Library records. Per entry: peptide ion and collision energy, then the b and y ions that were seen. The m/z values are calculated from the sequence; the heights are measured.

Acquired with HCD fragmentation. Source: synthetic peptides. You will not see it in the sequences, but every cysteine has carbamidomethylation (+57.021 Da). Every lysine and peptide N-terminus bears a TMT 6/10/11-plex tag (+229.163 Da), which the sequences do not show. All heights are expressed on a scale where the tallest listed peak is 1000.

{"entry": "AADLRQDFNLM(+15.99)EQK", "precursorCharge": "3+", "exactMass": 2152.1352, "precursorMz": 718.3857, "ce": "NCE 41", "mzs": [301.207,372.244,376.276,378.732,442.761,487.271,500.275,504.334,573.809,600.355,630.830,633.377,687.372,756.457,780.412,825.411,833.943,999.542,1146.610,1260.653,1373.737,1777.874], "intensities": [130,110,260,90,30,1000,380,230,40,130,210,180,80,10,20,10,20,60,10,40,30,30], "ion": ["b1","b2","y1","b5^2","b6^2","b3","b7^2","y2","b8^2","b4","b9^2","y3","b10^2","b5","y4","b12^2","y11^2","b7","b8","b9","b10","b13"]}

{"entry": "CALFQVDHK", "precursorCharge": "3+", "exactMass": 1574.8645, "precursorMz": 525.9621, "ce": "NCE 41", "mzs": [257.171,314.684,364.219,376.276,390.201,461.238,513.335,574.322,628.362,721.390,727.430,849.449,855.489,948.517,1002.557,1063.544], "intensities": [240,80,30,600,210,620,530,1000,210,390,80,190,10,10,10,60], "ion": ["y2^2","y3^2","y4^2","y1","b1","b2","y2","b3","y3","b4","y4","b5","y5","b6","y6","b7"]}

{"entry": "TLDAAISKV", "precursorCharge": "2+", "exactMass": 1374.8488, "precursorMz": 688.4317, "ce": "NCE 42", "mzs": [331.218,444.302,475.344,559.329,562.376,629.892,630.366,675.460,701.403,746.497,814.487,817.534,901.519,932.561,1045.646], "intensities": [480,190,180,1000,450,60,430,170,620,130,210,250,90,100,60], "ion": ["b1","b2","y2","b3","y3","b8^2","b4","y4","b5","y5","b6","y6","b7","y7","y8"]}